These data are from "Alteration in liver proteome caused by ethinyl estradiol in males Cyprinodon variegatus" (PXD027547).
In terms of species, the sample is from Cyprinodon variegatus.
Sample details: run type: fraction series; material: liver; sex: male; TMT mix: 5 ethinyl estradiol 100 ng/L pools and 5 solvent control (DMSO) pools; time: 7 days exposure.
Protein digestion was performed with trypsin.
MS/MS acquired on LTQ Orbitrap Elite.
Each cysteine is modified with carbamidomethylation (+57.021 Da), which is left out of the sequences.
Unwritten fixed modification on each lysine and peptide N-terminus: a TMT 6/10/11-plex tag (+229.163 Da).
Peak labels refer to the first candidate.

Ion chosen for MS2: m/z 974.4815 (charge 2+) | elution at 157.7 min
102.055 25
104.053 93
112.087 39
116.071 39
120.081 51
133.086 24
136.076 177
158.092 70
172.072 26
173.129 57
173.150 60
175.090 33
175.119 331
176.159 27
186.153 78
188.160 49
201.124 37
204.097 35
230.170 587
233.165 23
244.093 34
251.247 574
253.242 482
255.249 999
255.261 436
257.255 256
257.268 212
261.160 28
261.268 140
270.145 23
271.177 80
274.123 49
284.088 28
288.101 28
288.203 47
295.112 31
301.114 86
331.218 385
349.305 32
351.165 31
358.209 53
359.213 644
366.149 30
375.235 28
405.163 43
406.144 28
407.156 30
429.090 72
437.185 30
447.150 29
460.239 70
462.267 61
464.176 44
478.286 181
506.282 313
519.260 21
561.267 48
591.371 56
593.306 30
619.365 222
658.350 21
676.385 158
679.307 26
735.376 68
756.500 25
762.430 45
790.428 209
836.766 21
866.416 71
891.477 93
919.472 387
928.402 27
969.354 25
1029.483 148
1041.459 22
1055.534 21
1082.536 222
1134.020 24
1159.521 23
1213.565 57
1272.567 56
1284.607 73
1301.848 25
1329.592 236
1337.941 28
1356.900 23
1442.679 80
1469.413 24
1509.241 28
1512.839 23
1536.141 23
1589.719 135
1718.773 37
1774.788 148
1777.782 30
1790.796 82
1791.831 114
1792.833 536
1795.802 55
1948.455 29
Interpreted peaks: b1 (359.213); cleaved tag (230.170); b6 (919.472); a1 (331.218); y1 (175.119); b2 (506.282); y12 (1329.592); b3 (619.365); b7 (1082.536); b5 (790.428); a2 (478.286); Imm-Y (136.076); b4 (676.385); y9 (1029.483); a6 (891.477); Imm-M (104.053); internal GNE (301.114); y13 (1442.679); y2-NH3 (271.177); b9 (1284.607); y8 (866.416); y1-NH3 (158.092); y7 (735.376); y4 (462.267); b8 (1213.565); internal SL-CO (173.129); y11 (1272.567); a3 (591.371); y3-NH3 (358.209); Imm-F (120.081); internal MAA (274.123); y2 (288.203); a5 (762.430); internal GNEY (464.176); internal MAAM (405.163); Imm-R-NH3 (112.087); internal SL (201.124); internal NE (244.093); internal YM (295.112); internal YMA (366.149); internal YMAA (437.185); y5 (593.306); internal NEY (407.156); y3 (375.235); internal FL (261.160); internal GN (172.072); Imm-E (102.055); internal FL-CO (233.165)
Leading candidate: EFLGNEYMAAMSSLR - 99%
Molecular formula: C82[13C]4H135N20[15N]O26S2 | Calculated mass: 1946.9433 Da | Intensity explained: 52% | Cleavages seen: 14 of 14 | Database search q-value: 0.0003 | From protein: Serotransferrin (A0A3Q2DRA0)